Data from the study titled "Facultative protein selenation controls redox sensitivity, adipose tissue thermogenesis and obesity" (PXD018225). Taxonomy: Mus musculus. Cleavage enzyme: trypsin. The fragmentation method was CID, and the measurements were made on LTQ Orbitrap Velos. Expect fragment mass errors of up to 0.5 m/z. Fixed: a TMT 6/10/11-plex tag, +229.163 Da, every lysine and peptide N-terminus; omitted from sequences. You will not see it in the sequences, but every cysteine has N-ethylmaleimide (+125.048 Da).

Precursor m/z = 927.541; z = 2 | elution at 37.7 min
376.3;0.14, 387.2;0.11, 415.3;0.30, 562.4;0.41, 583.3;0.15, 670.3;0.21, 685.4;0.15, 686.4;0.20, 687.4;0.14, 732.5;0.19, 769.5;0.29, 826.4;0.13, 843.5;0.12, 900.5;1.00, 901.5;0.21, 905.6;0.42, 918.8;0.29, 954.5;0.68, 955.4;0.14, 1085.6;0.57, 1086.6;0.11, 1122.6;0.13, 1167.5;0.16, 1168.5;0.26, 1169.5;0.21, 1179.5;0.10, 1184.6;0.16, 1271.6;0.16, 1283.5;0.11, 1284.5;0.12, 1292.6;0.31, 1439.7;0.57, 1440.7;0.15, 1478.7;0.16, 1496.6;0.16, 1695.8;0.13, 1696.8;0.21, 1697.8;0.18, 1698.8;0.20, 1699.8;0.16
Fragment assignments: 376.3 = y1; 387.2 = a2; 415.3 = b2; 562.4 = y2; 583.3 = b4; 670.3 = b5; 732.5 = y4; 769.5 = b6; 826.4 = b7; 900.5 = y6; 901.5 = y6 13C; 918.8 = p-H2O²⁺; 954.5 = b8; 955.4 = b8 13C; 1085.6 = y8; 1086.6 = y8 13C; 1122.6 = b10; 1179.5 = b11; 1184.6 = y9; 1271.6 = y10; 1292.6 = b12; 1439.7 = y12; 1440.7 = y12 13C; 1478.7 = b13
Peptide candidates:
1. GQPASVGQPAGIWK (confidence 99%)
Molecular formula: C79[13C]8H138N20[15N]2O22 | Intensity explained: 69% | From protein: Dol-P-Man:Man(5)GlcNAc(2)-PP-Dol alpha-1,3-mannosyltransferase (Alg3, Q8K2A8) | Organism: Mus musculus | Observed mass: 1853.067 Da